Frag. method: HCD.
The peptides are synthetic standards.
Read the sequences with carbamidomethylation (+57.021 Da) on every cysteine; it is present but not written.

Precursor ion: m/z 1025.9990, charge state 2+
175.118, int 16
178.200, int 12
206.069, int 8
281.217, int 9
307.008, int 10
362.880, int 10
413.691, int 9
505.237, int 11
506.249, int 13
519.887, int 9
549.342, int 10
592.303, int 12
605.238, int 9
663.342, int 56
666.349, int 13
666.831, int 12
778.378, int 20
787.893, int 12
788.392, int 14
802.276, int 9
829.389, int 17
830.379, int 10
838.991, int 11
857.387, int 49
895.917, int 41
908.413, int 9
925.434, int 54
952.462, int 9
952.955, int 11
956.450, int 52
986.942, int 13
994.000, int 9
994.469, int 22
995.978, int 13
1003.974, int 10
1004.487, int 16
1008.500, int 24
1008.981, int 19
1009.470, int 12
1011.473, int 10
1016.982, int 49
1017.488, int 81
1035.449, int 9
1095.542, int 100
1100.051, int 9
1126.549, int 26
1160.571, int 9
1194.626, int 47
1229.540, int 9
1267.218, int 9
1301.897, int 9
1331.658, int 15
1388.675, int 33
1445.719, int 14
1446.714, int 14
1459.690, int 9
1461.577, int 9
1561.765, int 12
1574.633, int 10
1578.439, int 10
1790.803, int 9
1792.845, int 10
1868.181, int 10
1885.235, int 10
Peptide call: FLSEEGGHVAVFDATNTTR
Certainty: 99%
Lower-ranked matches: none in contention
Modified residues: none
Elemental formula: C89H135N25O31
Error: +3.8 ppm
Share of listed intensity explained: 66%
Cleavages seen: 12 of 18
Neutral mass: 2049.983 Da
Order taken from the database: S3-E4, A10-V11, T15-T18
Ions assigned:
175.118, int 16 y1+
178.200, int 12 ?
206.069, int 8 ?
281.217, int 9 ?
307.008, int 10 ?
362.880, int 10 ?
413.691, int 9 ?
505.237, int 11 b10-H2O++
506.249, int 13 ?
519.887, int 9 ?
549.342, int 10 ?
592.303, int 12 y5+
605.238, int 9 ?
663.342, int 56 y6+
666.349, int 13 y12++
666.831, int 12 ?
778.378, int 20 y7+
787.893, int 12 y15++
788.392, int 14 y15++ isotope
802.276, int 9 ?
829.389, int 17 b16-NH3++
830.379, int 10 ?
838.991, int 11 ?
857.387, int 49 b8+
895.917, int 41 y17++
908.413, int 9 y8-NH3+
925.434, int 54 y8+
952.462, int 9 y18++
952.955, int 11 ?
956.450, int 52 b9+
986.942, int 13 ?
994.000, int 9 ?
994.469, int 22 ?
995.978, int 13 ?
1003.974, int 10 ?
1004.487, int 16 ?
1008.500, int 24 ?
1008.981, int 19 ?
1009.470, int 12 b10-H2O+
1011.473, int 10 ?
1016.982, int 49 p-H2O++
1017.488, int 81 p-NH3++
1035.449, int 9 ?
1095.542, int 100 y10+
1100.051, int 9 ?
1126.549, int 26 b11+
1160.571, int 9 ?
1194.626, int 47 y11+
1229.540, int 9 ?
1267.218, int 9 ?
1301.897, int 9 ?
1331.658, int 15 y12+
1388.675, int 33 b13+
1445.719, int 14 y14+
1446.714, int 14 y14+ isotope
1459.690, int 9 b14+
1461.577, int 9 ?
1561.765, int 12 ?
1574.633, int 10 ?
1578.439, int 10 ?
1790.803, int 9 y17+
1792.845, int 10 ?
1868.181, int 10 ?
1885.235, int 10 ?